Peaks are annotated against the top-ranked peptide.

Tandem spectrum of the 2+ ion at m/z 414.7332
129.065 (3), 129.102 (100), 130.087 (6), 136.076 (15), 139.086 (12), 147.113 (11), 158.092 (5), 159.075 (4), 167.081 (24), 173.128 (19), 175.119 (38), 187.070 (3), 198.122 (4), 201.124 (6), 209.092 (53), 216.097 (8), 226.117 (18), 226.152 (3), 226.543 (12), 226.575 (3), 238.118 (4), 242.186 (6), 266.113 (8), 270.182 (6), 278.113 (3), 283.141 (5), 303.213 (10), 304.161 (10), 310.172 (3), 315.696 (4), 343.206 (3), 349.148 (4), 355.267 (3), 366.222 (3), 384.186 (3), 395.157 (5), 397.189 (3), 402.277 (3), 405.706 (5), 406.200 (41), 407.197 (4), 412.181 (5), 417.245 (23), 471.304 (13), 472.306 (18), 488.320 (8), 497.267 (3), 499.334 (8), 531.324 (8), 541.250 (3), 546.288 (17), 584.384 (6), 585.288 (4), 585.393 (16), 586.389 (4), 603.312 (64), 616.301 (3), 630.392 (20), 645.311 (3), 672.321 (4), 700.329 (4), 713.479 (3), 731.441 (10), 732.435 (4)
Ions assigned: no assignments
Proposed sequence: unidentified
Neutral mass: 827.452 Da

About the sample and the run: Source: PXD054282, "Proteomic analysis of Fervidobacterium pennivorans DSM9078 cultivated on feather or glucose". Sample: Fervidobacterium pennivorans DSM 9078. Experimental condition: strain: DSM 9078; genome: CP003260. The sample was digested using trypsin. Spectra were acquired on Orbitrap Exploris 480.